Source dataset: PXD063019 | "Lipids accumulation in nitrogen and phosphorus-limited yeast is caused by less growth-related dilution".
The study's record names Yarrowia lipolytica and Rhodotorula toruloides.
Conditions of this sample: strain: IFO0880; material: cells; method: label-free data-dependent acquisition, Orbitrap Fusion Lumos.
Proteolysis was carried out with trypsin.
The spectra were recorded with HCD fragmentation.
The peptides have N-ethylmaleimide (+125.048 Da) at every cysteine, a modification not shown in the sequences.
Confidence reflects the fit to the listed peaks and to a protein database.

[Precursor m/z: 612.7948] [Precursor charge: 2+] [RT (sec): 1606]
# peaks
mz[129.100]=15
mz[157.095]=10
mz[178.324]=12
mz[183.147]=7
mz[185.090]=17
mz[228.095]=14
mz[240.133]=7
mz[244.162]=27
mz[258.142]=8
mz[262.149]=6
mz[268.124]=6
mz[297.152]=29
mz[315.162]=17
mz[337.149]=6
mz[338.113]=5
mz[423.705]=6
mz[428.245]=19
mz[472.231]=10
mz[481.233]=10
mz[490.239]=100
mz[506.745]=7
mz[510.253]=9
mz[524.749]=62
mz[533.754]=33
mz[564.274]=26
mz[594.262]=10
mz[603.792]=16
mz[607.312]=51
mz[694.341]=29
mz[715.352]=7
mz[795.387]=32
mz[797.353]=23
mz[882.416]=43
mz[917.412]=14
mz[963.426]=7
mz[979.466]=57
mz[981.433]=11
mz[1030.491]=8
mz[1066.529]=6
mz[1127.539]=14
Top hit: ASSPSTSPTFSR (99%)
Mods: none
Chemical formula: C51H81N15O20
Calculated monoisotopic mass: 1223.5782 Da
Precursor error: -2.6 ppm
Bonds covered: 7 of 11
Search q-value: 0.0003
Species: Rhodotorula toruloides
Neutral mass: 1223.575 Da
Residues the ladder does not order: A1-S2, P8-F10, S11-R12
Fragment annotation: int. SP-CO (157.095) | int. SP (185.090) | b3-H2O+ (228.095) | y2+ (262.149) | y9-H2O++ (481.233) | y9++ (490.239) | y10-H2O++ (524.749) | y10++ (533.754) | y5+ (607.312) | y6+ (694.341) | y7+ (795.387) | y8+ (882.416) | b10+ (963.426) | y9+ (979.466)